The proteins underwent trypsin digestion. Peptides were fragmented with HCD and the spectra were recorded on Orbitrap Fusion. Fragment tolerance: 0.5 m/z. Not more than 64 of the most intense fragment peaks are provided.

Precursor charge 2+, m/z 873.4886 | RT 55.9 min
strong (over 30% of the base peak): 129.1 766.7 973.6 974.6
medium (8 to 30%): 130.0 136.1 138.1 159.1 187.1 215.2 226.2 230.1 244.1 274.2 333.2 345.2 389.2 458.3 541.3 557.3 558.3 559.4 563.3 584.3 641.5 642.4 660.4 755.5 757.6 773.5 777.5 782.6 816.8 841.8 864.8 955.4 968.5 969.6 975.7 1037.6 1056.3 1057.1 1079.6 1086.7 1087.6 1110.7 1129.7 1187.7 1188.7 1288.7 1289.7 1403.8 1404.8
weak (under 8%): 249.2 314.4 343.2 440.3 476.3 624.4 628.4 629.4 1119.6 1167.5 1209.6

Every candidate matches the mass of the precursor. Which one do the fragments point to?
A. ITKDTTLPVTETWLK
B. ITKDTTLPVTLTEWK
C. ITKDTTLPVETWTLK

It is B, ITKDTTLPVTLTEWK. Matched b and y ions: 15 for A, 17 for B and 15 for C.

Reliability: 99%
Fragment assignments:
333.2  y2
563.3  y4
777.5  y6
973.6  y8
1086.7  y9
1187.7  y10
1288.7  y11
1403.8  y12
766.7  y13²⁺
215.2  b2
343.2  b3
458.3  b4
559.4  b5
660.4  b6
773.5  b7
129.1  y1-H2O
757.6  y13-H2O²⁺
440.3  b4-H2O
541.3  b5-H2O
642.4  b6-H2O
755.5  b7-H2O
476.3  b9-H2O²⁺
187.1  a2
864.8  prec-H2O²⁺
159.1  imm(W)
974.6  y8 iso1
1087.6  y9 iso1
1188.7  y10 iso1
1289.7  y11 iso1
1404.8  y12 iso1